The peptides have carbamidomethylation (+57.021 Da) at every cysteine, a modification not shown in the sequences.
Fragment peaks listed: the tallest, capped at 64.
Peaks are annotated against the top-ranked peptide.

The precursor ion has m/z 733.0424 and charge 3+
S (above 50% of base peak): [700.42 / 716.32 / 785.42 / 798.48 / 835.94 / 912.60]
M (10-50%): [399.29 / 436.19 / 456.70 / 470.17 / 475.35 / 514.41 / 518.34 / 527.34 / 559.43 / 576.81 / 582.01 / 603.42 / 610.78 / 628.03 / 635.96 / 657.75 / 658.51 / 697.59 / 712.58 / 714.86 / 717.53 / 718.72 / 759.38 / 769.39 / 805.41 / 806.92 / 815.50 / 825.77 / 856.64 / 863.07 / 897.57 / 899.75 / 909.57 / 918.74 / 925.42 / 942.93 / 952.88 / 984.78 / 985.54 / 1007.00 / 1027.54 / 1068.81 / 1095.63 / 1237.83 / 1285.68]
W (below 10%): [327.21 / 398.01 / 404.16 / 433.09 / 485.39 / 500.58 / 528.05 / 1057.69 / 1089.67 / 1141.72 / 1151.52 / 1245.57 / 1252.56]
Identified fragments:
y3 404.16
y4 475.35
y5 603.42
y6 716.32
y7 815.50
y8 912.60
y9 1027.54
y9++ 514.41
y10 1141.72
y11++ 635.96
y12++ 700.42
y14++ 785.42
y15++ 835.94
y17++ 942.93
y18++ 1007.00
b5 527.34
b8 798.48
b12 1285.68
b17++ 897.57
b9-H2O 909.57
b11-H2O++ 576.81
What it could be:
1) AIQDVTGLEENDPVIQAWAK	0.99
Chemical formula: C97H153N25O33
Mass error: -0.4 ppm
Cleavages seen: 14 of 19
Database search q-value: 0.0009
Protein's organism: Staphylococcus aureus
Observed mass: 2196.105 Da

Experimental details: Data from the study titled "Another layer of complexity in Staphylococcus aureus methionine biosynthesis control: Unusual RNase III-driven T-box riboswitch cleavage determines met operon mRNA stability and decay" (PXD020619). Species sampled: Staphylococcus aureus subsp. aureus str. Newman. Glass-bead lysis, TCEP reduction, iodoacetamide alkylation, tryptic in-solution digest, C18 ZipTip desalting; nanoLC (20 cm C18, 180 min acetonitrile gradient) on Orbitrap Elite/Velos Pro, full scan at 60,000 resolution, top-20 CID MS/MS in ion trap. Recorded for this sample: strain: Newman; material: cells; medium: chemically defined medium without methionine; treatment: methionine addition after methionine deprivation; dose: 10 mM methionine. Peptides were produced with trypsin as the protease. Low-resolution MS/MS; allow 0.5 m/z on fragment masses.